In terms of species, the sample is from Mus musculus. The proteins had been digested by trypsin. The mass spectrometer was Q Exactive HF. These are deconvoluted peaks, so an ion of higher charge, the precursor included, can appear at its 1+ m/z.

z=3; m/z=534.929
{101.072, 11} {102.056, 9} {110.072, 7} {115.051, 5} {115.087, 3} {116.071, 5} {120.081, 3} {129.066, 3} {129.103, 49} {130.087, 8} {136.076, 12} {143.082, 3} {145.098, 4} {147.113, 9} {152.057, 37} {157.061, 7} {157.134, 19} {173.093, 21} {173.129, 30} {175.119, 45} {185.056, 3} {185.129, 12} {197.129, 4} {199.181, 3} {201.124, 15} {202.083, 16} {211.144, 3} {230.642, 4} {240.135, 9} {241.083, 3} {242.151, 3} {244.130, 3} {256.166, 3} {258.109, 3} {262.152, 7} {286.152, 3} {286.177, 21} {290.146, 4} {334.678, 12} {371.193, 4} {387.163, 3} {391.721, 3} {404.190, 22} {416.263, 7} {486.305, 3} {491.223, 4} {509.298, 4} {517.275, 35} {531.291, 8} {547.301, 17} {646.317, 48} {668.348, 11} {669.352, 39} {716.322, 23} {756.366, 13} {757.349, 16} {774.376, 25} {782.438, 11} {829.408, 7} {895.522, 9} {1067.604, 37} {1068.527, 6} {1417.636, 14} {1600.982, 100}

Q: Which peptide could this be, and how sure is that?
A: SNEKQELQELNDR
Confidence in the match: very strong, 99%
Next best: n/a

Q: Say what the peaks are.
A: 101.072 immonium Q, 102.056 immonium E, 175.119 y1, 185.056 b2-NH3, 202.083 b2, 290.146 y2, 371.193 QEL internal, 387.163 y3-NH3, 404.190 y3, 517.275 y4, 646.317 y5, 716.322 b6, 756.366 y6-H2O, 757.349 y6-NH3, 774.376 y6, 829.408 b7

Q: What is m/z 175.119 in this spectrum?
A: The ion observed at m/z 175.119 is y1. It represents the last residue (R), charge 1+.

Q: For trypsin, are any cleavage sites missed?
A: It contains 1, located after K4.

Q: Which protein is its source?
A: Peripherin (Prph, P15331), residues 99 to 111.